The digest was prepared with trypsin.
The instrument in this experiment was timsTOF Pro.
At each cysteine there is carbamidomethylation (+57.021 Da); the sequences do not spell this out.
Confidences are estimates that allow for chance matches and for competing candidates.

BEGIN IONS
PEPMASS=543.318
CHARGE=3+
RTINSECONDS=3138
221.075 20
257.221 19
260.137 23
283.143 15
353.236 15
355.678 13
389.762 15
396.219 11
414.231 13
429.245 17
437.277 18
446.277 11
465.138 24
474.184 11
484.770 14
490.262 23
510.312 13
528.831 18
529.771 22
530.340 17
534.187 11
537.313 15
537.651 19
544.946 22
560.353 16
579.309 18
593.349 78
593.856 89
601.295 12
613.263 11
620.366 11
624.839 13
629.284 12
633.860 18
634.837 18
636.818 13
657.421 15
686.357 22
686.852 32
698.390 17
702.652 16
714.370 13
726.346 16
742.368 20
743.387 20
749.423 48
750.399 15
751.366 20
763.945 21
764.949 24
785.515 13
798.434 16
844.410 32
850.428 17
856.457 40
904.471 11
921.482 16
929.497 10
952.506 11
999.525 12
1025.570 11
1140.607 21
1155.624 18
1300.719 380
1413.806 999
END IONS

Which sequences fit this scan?
TLIDEDRIILGNKK
Estimated confidence: near certain, 99%

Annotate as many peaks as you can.
y4 at 446.277, y7 at 785.515, y9^2+ at 528.831, y10^2+ at 593.349, y11 at 1300.719, y12 at 1413.806, y13^2+ at 763.945, y4-NH3 at 429.245, y12-H2O^2+ at 698.390, precursor-H2O^3+ at 537.313, precursor-H2O^3+ isotope at 537.651, y10^2+ isotope at 593.856

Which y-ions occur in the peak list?
y4, y7, y9, y10, y11, y12 and y13.